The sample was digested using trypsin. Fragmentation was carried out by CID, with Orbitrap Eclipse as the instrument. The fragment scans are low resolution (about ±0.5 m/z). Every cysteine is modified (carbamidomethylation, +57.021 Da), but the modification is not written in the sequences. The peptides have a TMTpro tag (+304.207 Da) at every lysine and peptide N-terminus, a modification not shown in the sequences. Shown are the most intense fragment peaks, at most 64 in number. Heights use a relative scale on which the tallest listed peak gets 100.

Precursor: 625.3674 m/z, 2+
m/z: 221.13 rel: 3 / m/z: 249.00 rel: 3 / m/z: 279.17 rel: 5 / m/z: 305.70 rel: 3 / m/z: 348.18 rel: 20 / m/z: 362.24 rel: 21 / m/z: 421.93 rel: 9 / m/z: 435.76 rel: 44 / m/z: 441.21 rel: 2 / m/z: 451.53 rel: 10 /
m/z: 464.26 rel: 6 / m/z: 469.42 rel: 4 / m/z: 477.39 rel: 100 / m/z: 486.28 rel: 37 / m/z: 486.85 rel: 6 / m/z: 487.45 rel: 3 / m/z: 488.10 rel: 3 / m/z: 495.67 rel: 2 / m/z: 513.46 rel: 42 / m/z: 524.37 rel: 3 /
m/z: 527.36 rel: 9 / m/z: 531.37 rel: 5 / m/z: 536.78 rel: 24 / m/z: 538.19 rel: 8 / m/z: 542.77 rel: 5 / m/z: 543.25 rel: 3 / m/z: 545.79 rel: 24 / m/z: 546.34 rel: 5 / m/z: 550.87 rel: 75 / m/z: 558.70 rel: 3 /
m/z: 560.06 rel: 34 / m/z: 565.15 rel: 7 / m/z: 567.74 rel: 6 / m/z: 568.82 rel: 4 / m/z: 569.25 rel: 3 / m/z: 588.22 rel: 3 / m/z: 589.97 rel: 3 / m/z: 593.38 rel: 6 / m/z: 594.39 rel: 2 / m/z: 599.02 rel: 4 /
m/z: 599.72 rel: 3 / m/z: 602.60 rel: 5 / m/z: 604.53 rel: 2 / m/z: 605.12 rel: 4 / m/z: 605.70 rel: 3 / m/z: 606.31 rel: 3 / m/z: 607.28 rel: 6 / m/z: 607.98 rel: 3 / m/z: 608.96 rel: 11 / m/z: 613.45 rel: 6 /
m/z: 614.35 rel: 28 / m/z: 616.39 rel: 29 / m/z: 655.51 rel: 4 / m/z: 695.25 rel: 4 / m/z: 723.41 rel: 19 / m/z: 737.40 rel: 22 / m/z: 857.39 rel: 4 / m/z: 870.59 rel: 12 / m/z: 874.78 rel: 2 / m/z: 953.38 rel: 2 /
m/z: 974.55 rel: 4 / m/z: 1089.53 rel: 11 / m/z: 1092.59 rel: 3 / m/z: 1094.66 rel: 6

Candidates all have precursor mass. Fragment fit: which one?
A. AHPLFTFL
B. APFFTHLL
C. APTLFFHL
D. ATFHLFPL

A fits best. Series b and y, matched ions: 11 for A, 2 for B, 2 for C and 3 for D.

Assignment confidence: almost certain
What each peak is:
- b5++, 435.76
- b2, 513.46
- b6++, 486.28
- b7++, 560.06
- p-H2O++, 616.39
- y6, 737.40
- y3-H2O or b4++, 362.24
- a1, 348.18
- b4, 723.41
- b5, 870.59
- y4, 527.36
- y2, 279.17